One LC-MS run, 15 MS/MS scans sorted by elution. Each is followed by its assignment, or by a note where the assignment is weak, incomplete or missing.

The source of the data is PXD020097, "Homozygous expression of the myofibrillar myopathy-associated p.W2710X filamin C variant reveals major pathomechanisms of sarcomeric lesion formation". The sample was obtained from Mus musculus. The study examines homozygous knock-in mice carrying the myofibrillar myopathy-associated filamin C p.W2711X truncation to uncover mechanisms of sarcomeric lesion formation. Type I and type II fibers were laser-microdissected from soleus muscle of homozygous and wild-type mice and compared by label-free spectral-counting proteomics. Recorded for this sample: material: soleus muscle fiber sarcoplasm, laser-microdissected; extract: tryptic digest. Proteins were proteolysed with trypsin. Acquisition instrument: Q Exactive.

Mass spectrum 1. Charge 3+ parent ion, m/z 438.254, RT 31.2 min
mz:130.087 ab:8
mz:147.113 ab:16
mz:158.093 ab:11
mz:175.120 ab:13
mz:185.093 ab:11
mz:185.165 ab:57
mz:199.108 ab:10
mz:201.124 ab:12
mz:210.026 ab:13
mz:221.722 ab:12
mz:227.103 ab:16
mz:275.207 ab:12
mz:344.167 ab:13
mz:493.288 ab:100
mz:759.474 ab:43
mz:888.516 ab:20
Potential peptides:
1. VLDPEGK(fo)GTIKK (0.35)
Marked peaks:
- 493.288: y9++
- 185.165: a2
- 759.474: y7
- 888.516: y8
- 147.113: y1
- 227.103: int(PE)
- 275.207: y2
- 199.108: int(PE-CO)
- 130.087: y1-NH3

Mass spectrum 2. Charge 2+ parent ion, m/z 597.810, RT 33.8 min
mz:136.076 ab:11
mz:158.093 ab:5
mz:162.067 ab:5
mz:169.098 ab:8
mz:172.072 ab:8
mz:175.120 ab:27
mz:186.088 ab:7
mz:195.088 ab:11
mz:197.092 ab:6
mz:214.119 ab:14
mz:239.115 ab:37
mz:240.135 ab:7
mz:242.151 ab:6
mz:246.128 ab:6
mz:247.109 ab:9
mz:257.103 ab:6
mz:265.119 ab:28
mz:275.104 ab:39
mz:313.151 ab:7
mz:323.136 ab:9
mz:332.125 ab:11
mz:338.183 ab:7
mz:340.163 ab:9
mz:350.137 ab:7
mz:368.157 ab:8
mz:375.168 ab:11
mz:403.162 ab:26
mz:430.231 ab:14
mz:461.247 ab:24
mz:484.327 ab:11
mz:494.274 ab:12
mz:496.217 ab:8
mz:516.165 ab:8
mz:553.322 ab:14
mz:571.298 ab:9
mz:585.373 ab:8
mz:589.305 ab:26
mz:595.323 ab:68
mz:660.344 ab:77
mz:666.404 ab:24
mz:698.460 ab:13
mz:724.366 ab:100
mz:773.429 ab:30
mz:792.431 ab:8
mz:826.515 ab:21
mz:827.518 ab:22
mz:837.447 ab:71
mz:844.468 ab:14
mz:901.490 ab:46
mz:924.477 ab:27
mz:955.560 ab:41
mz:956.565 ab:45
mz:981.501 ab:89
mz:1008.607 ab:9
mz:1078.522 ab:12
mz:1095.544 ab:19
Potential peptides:
1. VNGSLETK(fo)YR (0.90)
Mods: formylation on K8
Elemental formula: C51H83N15O18
Matched intensity: 40%
Backbone bonds with an ion: 9 of 9
Order not fixed by the main ion series: none
Marked peaks:
- 724.366: y5
- 981.501: y8
- 837.447: y6
- 595.323: y4
- 175.120: y1
- 924.477: y7
- 1095.544: y9
- 214.119: b2
- 1078.522: y9-NH3
- 494.274: y3
- 136.076: immonium Y
- 340.163: b4-H2O
- 172.072: int(NG)
- 338.183: y2
- 197.092: b2-NH3
- 158.093: y1-NH3

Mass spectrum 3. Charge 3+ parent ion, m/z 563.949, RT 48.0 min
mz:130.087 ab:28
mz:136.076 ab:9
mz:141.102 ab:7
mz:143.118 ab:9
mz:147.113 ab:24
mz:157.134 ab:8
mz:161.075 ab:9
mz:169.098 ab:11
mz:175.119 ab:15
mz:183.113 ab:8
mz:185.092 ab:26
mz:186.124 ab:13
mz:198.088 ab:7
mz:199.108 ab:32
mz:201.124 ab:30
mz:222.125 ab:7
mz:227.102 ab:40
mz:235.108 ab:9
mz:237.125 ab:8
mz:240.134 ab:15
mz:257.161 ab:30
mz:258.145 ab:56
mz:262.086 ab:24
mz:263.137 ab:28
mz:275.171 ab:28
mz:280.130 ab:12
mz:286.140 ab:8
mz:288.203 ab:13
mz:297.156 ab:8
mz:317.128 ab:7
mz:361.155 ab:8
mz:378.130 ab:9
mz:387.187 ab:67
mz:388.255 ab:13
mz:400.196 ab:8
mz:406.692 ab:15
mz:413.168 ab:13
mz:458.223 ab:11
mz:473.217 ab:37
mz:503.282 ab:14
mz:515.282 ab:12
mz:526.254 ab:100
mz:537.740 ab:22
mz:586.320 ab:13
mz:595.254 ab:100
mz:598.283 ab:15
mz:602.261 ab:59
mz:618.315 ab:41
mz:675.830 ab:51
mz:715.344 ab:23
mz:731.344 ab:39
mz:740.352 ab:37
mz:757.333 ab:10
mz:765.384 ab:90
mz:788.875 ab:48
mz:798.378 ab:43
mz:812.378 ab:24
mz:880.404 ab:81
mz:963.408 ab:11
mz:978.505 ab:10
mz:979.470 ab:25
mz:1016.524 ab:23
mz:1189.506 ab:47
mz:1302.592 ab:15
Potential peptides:
1. IPEGEK(cam)VDFDDIQK (0.40)
2. IPEGE(cam)KVDFDDIQK (0.30)
These differ only in where the modification sits.
Marked peaks for the leading candidate:
- 526.254: b5
- 765.384: y6
- 880.404: y7
- 258.145: y2-NH3
- 675.830: y11++
- 788.875: y13++
- 618.315: y5
- 227.102: int(PE)
- 731.344: y12-H2O++
- 740.352: y12++
- 199.108: int(PE-CO)
- 257.161: y2-H2O
- 130.087: y1-NH3
- 275.171: y2
- 979.470: y8
- 147.113: y1
- 1302.592: b11
- 598.283: int(PEGEK(cam))
- 503.282: y4
- 388.255: y3
- 413.168: int(PEGE)
- 378.130: int(DFD)

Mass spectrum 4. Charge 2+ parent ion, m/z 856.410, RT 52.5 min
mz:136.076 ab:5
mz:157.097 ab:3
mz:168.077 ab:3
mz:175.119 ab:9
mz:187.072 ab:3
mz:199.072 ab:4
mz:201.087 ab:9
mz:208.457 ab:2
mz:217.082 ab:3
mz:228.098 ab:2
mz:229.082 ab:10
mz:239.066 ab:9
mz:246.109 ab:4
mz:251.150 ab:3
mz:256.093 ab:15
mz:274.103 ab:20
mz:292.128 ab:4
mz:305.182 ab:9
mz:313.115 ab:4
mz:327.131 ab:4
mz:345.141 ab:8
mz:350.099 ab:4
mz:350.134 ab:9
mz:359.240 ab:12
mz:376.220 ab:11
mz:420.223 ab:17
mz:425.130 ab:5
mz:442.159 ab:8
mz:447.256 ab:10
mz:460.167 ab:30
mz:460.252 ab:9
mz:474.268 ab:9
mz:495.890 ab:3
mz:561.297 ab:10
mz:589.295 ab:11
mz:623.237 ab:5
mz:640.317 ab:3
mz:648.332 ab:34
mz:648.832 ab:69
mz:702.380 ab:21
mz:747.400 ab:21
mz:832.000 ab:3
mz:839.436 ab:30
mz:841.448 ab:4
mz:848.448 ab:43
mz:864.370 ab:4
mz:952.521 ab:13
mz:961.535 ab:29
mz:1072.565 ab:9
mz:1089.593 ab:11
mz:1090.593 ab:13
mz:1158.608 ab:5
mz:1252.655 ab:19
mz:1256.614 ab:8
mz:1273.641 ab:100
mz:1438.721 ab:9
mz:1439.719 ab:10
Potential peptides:
1. (cam)-DTGEYQLTVSNAAGTK (0.40)
2. DTGE(cam)YQLTVSNAAGTK (0.30)
3. D(cam)TGEYQLTVSNAAGTK (0.05)
These differ only in where the modification sits.
Marked peaks for the leading candidate:
- 848.448: y9
- 648.332: y7
- 460.167: b4
- 961.535: y10
- 747.400: y8
- 274.103: b2
- 1252.655: y12
- 256.093: b2-H2O
- 1090.593: y11 isotope
- 376.220: y4
- 1089.593: y11
- 1439.719: y14 isotope
- 447.256: y5
- 561.297: y6
- 305.182: y3
- 1438.721: y14
- 1072.565: y11-NH3
- 350.134: int(GEY)
- 442.159: b4-H2O
- 136.076: immonium Y
- 623.237: b5
- 313.115: b3-H2O
- 292.128: int(YQ)
- 864.370: b7
- 246.109: a2
- 187.072: int(GE)

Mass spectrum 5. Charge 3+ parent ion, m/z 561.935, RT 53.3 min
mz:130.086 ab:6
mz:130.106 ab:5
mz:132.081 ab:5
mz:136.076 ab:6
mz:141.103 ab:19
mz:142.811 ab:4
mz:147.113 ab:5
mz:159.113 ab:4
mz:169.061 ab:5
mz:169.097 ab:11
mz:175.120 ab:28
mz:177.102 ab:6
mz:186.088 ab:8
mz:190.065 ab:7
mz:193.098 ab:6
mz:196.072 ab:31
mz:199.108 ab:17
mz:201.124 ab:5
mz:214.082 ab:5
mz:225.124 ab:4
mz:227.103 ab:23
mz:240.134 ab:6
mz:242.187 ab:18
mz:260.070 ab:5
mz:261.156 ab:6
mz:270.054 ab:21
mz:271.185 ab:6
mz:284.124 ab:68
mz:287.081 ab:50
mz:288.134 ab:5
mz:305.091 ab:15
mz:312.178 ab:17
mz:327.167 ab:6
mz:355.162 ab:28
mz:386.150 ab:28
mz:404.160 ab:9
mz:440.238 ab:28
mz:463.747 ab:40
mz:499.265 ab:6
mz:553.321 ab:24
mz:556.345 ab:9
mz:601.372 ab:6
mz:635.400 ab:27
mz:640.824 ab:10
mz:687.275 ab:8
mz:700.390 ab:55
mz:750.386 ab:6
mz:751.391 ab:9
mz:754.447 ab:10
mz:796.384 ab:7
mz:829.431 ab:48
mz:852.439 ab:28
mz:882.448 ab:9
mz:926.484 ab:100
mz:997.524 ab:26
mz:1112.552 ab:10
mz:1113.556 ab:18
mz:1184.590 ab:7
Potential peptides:
1. (cam)-C(cam)SVPADAPEFIQHR (0.75)
Marked peaks:
- 926.484: y7
- 284.124: int(PAD)
- 700.390: y5
- 287.081: b2-H2O
- 829.431: y6
- 463.747: y7++
- 355.162: int(PADA)
- 386.150: b3-H2O
- 175.120: y1
- 440.238: y3
- 997.524: y8
- 553.321: y4
- 227.103: int(PE)
- 141.103: int(PA-CO)
- 199.108: int(PE-CO)
- 312.178: y2
- 305.091: b2
- 169.097: int(PA)
- 640.824: y11++
- 1112.552: y9
- 404.160: b3
- 687.275: b6
- 190.065: a1
- 499.265: y8++

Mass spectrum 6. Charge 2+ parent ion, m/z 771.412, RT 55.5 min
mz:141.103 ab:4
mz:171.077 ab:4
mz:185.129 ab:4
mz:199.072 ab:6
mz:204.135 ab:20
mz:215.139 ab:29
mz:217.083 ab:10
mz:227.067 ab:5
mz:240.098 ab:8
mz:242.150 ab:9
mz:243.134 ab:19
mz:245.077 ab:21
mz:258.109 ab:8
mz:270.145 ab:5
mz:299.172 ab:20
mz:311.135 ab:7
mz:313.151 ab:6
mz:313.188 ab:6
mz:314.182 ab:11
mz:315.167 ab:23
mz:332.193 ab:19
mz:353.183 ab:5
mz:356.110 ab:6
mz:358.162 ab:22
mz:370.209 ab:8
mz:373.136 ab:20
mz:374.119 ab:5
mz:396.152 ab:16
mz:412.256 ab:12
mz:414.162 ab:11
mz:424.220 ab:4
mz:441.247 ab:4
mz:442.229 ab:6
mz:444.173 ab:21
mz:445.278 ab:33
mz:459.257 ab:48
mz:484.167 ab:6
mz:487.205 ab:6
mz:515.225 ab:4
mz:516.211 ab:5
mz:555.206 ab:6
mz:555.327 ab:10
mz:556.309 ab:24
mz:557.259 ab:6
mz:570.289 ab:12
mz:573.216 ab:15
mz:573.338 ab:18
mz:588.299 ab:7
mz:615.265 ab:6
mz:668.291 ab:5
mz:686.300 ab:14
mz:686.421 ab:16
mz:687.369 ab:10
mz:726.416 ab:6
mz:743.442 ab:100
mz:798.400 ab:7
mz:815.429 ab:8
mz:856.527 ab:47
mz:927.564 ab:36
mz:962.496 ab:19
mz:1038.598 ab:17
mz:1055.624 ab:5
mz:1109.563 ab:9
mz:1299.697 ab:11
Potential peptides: unknown

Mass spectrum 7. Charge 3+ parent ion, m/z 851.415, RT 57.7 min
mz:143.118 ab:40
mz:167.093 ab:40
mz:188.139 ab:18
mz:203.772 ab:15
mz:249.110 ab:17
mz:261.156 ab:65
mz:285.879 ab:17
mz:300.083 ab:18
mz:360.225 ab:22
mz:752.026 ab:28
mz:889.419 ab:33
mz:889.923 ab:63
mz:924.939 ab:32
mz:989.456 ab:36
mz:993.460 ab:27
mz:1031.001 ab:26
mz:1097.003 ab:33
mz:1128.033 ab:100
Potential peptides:
1. (fo)-KAQHELEEAEERADIAESQVNK (0.20)
2. K(fo)AQHELEEAEERADIAESQVNK (0.10)
These differ only in where the modification sits.
Marked peaks for the leading candidate:
- 261.156: y2
- 889.923: b15++ isotope
- 989.456: b17++
- 1097.003: b19++
- 889.419: b15++
- 924.939: b16++
- 993.460: b8
- 360.225: y3

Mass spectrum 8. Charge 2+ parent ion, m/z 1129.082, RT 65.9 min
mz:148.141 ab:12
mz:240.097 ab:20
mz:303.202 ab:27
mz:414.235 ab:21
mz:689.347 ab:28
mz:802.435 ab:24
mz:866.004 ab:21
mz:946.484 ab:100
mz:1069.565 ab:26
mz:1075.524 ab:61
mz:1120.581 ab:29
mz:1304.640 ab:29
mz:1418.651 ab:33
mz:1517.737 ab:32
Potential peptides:
1. IKLEQQVDDLEGSLEQEK(fo)K (0.40)
Marked peaks:
- 946.484: y8
- 1075.524: y9
- 1418.651: y12
- 1517.737: y13
- 1120.581: precursor-NH3++
- 689.347: y5
- 303.202: y2
- 1069.565: b9
- 802.435: y6
- 414.235: y3-H2O

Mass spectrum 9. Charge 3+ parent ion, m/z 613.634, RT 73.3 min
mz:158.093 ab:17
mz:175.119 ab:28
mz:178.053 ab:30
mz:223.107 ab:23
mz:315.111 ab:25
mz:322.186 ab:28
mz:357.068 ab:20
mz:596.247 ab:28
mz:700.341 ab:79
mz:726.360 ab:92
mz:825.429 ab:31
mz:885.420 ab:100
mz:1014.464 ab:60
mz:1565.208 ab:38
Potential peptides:
1. (cam)-C(cam)PIQGLVEGQSYQFR (0.65)
Marked peaks:
- 885.420: y7
- 726.360: b6
- 700.341: y5
- 1014.464: y8
- 825.429: b7
- 175.119: y1
- 322.186: y2
- 596.247: b5-NH3
- 315.111: b2
- 158.093: y1-NH3

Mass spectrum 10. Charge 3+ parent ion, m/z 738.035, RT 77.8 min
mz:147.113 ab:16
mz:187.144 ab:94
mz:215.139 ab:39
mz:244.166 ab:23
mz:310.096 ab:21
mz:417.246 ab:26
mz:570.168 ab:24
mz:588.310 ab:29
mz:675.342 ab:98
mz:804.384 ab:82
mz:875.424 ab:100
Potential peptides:
1. TLAYLFSGAAAAAEAESGGGGGK(fo)K (0.40)
Marked peaks:
- 875.424: y10
- 675.342: y8
- 187.144: a2
- 804.384: y9
- 215.139: b2
- 588.310: y7
- 417.246: y4
- 147.113: y1

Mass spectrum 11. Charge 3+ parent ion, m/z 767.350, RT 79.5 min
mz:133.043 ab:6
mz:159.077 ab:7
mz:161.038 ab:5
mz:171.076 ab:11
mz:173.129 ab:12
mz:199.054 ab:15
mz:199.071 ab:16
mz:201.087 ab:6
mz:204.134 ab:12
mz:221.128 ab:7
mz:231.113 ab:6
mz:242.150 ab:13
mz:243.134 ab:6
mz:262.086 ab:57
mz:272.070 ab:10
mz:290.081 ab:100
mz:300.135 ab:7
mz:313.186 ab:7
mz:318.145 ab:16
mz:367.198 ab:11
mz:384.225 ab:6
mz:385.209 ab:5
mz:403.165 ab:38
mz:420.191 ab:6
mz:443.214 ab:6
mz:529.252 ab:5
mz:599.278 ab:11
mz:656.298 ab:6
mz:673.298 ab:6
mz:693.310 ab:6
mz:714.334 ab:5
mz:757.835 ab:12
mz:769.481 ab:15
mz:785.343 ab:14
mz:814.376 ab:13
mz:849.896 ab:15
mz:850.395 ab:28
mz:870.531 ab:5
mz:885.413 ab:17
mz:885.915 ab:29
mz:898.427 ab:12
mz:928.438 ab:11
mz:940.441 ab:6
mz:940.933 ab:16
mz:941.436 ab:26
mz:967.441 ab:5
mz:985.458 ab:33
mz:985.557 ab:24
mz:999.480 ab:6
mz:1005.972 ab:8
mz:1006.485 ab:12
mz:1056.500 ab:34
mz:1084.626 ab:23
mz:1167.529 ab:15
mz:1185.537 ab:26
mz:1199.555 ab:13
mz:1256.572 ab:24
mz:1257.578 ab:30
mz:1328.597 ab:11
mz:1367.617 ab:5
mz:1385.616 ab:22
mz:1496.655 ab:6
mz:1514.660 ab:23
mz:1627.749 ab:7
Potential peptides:
1. C(cam)ELQAALEEAEASLEH(cam)EEGK (0.35)
2. C(cam)ELQAALEEAEASLE(cam)HEEGK (0.10)
3. C(cam)EIQAALEEAEASLE(cam)HEEGK (0.10)
4. C(cam)ELQAALEEAEASLEHEE(cam)GK (0.10)
Marked peaks for the leading candidate:
- 290.081: b2
- 262.086: a2
- 403.165: b3
- 1056.500: y9
- 985.458: y8
- 1257.578: y11 isotope
- 885.915: y16++ isotope
- 850.395: y15++ isotope
- 1185.537: y10
- 941.436: y17-NH3++ isotope
- 1256.572: y11
- 1514.660: y13
- 1385.616: y12
- 885.413: y16++
- 940.933: y17-NH3++
- 1167.529: y10-H2O
- 849.896: y15++
- 785.343: y6
- 814.376: y14++
- 242.150: int(LQ)
- 898.427: y7
- 757.835: y13++
- 204.134: y2
- 272.070: b2-H2O
- 159.077: int(AS)
- 313.186: int(LQA)
- 1627.749: y14
- 940.441: y17-H2O++
- 384.225: int(LQAA)
- 656.298: y5
- 1496.655: y13-H2O
- 673.298: b6
- 133.043: a1
- 693.310: y12++
- 243.134: int(EL)
- 443.214: int(ALEE)
- 201.087: int(EA)
- 385.209: int(AALE)
- 1367.617: y12-H2O
- 967.441: y8-H2O

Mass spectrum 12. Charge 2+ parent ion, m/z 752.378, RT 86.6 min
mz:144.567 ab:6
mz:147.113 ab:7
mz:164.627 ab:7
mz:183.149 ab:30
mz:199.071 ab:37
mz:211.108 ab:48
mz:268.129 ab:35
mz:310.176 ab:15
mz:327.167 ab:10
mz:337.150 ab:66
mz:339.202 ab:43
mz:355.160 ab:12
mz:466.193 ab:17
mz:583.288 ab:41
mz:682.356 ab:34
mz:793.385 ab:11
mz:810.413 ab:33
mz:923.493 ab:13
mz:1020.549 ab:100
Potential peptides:
1. IN(-nh3)GSEPLQVSWYK (0.75)
Marked peaks:
- 1020.549: y8
- 337.150: b4-H2O
- 211.108: b2
- 339.202: int(PLQ)
- 583.288: y4
- 268.129: b3
- 682.356: y5
- 810.413: y6
- 466.193: b5-H2O
- 310.176: y2
- 923.493: y7
- 355.160: b4
- 793.385: y6-NH3
- 327.167: a4
- 147.113: y1

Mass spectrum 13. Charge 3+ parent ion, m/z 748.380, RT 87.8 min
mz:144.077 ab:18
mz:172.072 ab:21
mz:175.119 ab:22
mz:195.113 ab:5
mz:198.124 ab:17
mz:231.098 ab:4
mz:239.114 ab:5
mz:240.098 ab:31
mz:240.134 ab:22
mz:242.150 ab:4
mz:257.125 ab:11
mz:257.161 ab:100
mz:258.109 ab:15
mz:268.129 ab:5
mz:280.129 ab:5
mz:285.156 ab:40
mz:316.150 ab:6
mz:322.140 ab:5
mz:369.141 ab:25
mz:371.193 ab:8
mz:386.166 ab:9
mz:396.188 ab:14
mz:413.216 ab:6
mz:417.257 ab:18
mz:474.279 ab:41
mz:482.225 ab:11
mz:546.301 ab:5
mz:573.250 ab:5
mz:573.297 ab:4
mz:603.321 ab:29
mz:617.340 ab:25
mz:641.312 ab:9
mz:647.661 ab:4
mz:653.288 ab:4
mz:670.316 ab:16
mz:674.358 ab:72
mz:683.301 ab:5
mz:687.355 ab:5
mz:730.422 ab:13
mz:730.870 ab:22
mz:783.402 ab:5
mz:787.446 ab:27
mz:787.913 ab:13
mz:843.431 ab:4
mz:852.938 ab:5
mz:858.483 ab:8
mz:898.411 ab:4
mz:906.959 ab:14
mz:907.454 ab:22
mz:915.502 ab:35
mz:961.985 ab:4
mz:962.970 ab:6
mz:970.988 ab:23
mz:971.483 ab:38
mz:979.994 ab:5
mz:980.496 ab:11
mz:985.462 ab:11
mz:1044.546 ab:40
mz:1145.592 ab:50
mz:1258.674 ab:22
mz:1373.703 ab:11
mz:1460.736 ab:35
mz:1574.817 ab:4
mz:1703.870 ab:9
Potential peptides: no confident match

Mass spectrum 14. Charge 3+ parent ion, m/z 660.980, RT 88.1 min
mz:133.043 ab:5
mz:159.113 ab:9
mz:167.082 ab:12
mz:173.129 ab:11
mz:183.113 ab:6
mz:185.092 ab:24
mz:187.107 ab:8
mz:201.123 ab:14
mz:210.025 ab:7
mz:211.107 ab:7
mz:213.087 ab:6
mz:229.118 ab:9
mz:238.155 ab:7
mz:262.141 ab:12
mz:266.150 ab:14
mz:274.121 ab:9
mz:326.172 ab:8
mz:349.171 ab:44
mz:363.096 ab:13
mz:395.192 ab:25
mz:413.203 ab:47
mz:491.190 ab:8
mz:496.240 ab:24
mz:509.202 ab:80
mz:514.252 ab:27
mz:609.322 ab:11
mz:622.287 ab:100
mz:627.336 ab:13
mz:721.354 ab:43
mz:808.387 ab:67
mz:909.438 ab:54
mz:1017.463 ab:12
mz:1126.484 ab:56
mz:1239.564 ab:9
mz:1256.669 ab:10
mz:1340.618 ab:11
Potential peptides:
1. (fo)-SLPSVETLGC(cam)TSVIC(cam)SDK (0.80)
Marked peaks:
- 622.287: y5
- 509.202: y4
- 808.387: y7
- 1126.484: y10
- 909.438: y8
- 413.203: b4
- 349.171: y3
- 721.354: y6
- 514.252: int(PSVET)
- 395.192: b4-H2O
- 185.092: int(PS)
- 201.123: a2
- 627.336: int(PSVETL)
- 363.096: int(C(cam)SD)
- 167.082: int(PS-H2O)
- 262.141: y2
- 1340.618: y12
- 1239.564: y11
- 229.118: b2
- 159.113: int(SV-CO)
- 274.121: int(IC(cam))
- 491.190: y4-H2O
- 187.107: int(SV)
- 326.172: b3
- 211.107: b2-H2O
- 133.043: immonium C(cam)

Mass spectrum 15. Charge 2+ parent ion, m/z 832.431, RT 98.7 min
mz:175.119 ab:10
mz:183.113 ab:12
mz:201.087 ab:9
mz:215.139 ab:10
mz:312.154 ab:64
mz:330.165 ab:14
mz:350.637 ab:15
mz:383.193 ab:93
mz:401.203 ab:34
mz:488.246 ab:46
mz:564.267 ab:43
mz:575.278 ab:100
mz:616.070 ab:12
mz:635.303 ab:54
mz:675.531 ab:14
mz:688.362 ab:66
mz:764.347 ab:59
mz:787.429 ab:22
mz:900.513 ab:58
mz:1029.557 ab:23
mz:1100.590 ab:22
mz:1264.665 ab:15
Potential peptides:
1. (fo)-TISAYAELVISPSER (0.90)
Mods: formylation on the N-terminus
Elemental formula: C73H118N18O26
Matched intensity: 91%
Backbone bonds with an ion: 10 of 14
Order not fixed by the main ion series: T1-S3, P12-E14
Marked peaks:
- 575.278: y5
- 383.193: b4-H2O
- 688.362: y6
- 312.154: b3-H2O
- 764.347: b7
- 900.513: y8
- 635.303: b6
- 488.246: y4
- 564.267: b5
- 401.203: b4
- 1029.557: y9
- 1100.590: y10
- 787.429: y7
- 330.165: b3
- 175.119: y1
- 215.139: a2
- 201.087: int(AE)